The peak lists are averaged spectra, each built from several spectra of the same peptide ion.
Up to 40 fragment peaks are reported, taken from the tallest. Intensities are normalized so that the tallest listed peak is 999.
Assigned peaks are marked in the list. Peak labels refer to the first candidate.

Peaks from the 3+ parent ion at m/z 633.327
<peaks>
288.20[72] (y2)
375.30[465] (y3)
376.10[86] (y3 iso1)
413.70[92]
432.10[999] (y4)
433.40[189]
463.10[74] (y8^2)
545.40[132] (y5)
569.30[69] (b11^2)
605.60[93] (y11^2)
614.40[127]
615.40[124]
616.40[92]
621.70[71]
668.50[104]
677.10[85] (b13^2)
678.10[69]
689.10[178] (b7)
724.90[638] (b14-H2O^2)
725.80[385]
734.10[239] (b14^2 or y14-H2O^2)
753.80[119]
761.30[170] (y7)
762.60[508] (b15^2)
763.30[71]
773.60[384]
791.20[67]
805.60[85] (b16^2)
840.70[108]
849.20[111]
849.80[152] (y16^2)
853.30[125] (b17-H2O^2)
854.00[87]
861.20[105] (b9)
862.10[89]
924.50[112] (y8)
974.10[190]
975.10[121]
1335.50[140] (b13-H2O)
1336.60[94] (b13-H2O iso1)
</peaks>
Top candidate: AEVNAGFTAIYESIGSLR 99%
Modifications: none
Elemental formula: C84H132N22O28
Calculated mass: 1896.9581 Da
Cleavages seen: 9 of 17
Species: Rattus norvegicus

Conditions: The sample derives from Rattus norvegicus. Note that fragmentation was by CID. The fragment scans are low resolution (about ±0.5 m/z).